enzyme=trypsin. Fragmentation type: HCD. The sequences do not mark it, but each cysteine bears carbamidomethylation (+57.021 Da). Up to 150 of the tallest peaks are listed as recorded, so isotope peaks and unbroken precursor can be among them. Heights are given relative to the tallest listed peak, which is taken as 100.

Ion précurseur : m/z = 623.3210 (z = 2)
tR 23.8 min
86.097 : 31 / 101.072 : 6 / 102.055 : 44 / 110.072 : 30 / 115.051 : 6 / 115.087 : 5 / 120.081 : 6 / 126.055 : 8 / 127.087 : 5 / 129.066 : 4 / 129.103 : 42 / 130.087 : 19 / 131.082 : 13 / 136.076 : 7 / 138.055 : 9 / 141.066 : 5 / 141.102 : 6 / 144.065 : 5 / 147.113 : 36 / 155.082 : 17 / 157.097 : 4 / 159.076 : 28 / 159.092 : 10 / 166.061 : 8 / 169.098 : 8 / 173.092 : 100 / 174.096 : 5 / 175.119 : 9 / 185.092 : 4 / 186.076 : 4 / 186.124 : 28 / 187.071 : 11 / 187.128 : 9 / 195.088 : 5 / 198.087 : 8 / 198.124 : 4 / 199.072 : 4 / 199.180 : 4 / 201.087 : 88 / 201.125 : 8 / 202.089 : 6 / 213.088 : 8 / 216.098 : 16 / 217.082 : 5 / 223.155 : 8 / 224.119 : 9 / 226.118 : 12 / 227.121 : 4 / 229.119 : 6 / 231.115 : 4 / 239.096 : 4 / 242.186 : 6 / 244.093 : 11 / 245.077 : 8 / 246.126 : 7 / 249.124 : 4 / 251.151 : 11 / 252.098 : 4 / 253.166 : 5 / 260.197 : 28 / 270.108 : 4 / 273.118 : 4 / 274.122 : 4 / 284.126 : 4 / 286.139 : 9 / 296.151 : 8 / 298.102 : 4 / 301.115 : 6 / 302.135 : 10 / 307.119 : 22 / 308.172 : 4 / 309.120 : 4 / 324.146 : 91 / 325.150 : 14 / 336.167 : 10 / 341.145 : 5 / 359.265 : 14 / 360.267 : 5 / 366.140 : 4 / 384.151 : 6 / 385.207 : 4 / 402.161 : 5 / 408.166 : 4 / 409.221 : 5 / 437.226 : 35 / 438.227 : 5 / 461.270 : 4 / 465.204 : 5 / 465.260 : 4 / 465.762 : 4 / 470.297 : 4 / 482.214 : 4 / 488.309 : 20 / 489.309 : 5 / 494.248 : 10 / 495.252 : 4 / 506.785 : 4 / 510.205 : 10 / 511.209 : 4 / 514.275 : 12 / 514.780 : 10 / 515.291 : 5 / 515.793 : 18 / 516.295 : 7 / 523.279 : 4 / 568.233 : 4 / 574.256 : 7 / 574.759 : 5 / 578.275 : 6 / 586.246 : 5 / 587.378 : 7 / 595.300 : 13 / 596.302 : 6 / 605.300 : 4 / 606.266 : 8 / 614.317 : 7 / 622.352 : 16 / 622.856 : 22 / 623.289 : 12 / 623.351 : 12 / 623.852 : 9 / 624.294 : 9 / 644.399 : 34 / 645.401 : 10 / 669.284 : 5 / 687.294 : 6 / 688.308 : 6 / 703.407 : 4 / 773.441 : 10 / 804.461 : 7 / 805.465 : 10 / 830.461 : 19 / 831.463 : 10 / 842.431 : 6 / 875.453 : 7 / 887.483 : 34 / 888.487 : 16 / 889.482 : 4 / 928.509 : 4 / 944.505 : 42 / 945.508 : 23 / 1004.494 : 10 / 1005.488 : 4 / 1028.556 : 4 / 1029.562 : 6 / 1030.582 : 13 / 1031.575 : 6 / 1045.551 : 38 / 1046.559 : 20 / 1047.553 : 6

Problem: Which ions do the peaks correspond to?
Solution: y1 = 147.113, y2 = 260.197, y3 = 359.265, y4 = 488.309, y5 = 587.378, y6 = 644.399, y7 = 773.441, y8 = 830.461, y9 = 887.483, y10 = 944.505, y11 = 1045.551, y11++ = 523.279, b2 = 201.087, b3 = 302.135, y1-H2O = 129.103, y1-NH3 = 130.087, y2-H2O = 242.186, y4-H2O = 470.297, y11-H2O++ = 514.275, b3-H2O = 284.126, b4-H2O = 341.145, a2 = 173.092, precursor-H2O++ = 614.317, internal TGG-H2O = 198.087, internal TGG = 216.098, internal GGE = 244.093, internal TGGG = 273.118, internal EGV = 286.139, internal GGGE = 301.115, internal GVEV = 385.207, imm(L/I) = 86.097, imm(E) = 102.055, a2 M+1 = 174.096, b2 M+1 = 202.089, y3 M+1 = 360.267, y4 M+1 = 489.309, y11-H2O++ M+1 = 514.780, y6 M+1 = 645.401, y8 M+1 = 831.463, y9 M+1 = 888.487, y10 M+1 = 945.508, y11 M+1 = 1046.559, y11 M+2 = 1047.553

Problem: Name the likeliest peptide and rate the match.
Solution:
  AETGGGEGVEVLK - 99%

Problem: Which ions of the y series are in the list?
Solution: y1, y2, y3, y4, y5, y6, y7, y8, y9, y10 and y11.

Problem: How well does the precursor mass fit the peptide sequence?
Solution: With a calculated m/z of 623.3197, the error comes to +2.1 ppm.

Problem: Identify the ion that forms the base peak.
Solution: The ion observed at m/z 173.092 is a2. It represents the first 2 residues (AE), charge 1+, minus CO.

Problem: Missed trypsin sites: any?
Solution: There are none.